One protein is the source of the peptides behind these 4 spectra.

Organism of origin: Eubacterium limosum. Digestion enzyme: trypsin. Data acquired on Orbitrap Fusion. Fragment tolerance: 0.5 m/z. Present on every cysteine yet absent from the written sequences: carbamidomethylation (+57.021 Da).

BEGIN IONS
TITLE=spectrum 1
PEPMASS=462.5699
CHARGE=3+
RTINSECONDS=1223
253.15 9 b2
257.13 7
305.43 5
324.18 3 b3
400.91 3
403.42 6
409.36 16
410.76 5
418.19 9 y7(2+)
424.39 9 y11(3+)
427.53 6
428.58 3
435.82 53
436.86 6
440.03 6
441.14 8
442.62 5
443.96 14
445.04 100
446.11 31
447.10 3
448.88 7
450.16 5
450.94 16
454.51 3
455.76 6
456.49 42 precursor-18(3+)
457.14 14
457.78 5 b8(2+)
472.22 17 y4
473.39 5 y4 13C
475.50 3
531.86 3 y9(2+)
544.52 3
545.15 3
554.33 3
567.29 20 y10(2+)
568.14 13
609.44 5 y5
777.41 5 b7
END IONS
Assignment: DHALNPEHPVTR, 0.99

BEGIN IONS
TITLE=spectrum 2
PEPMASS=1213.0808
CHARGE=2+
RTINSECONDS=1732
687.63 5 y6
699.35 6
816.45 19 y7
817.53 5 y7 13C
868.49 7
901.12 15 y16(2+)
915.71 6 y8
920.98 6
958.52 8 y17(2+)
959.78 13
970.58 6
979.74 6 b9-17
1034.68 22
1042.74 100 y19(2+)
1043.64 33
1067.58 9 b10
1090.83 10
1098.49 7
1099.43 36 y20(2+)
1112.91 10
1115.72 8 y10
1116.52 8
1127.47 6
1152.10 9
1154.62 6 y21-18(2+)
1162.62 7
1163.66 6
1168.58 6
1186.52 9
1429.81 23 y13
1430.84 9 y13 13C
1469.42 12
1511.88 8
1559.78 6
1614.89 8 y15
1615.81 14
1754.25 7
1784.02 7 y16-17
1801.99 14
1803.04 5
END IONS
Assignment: VEIPADWANAQDEAVEAKDEPK, 0.99

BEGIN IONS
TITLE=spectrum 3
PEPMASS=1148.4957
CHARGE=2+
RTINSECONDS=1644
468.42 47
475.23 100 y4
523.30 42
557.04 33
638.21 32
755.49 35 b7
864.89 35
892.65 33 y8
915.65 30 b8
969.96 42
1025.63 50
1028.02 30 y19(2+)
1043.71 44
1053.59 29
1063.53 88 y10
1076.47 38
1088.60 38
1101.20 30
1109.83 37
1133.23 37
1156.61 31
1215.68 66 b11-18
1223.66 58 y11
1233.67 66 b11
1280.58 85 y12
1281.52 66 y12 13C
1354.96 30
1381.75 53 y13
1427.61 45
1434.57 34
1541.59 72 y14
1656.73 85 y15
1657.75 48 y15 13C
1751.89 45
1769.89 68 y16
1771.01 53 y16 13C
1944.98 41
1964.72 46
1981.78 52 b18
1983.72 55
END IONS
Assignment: IQVSVLDCTGCGNCADACPAK, 0.99

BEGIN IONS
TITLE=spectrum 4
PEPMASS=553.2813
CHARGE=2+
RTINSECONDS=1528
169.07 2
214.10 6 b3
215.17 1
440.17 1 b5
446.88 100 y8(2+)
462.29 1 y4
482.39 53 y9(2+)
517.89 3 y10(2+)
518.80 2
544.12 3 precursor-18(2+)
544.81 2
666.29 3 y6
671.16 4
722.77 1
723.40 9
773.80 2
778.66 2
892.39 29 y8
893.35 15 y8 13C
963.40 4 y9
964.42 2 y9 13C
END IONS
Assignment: AAAPEGFDSIK, 0.99

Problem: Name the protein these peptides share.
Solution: Pyruvate:ferredoxin oxidoreductase (nifJ, A0AAC9W427).

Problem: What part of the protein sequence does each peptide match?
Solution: DHALNPEHPVTR (205-216), VEIPADWANAQDEAVEAKDEPK (616-637), AAAPEGFDSIK (717-727), IQVSVLDCTGCGNCADACPAK (740-760).

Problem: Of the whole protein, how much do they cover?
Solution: 6% of the sequence (66 out of 1178 residues).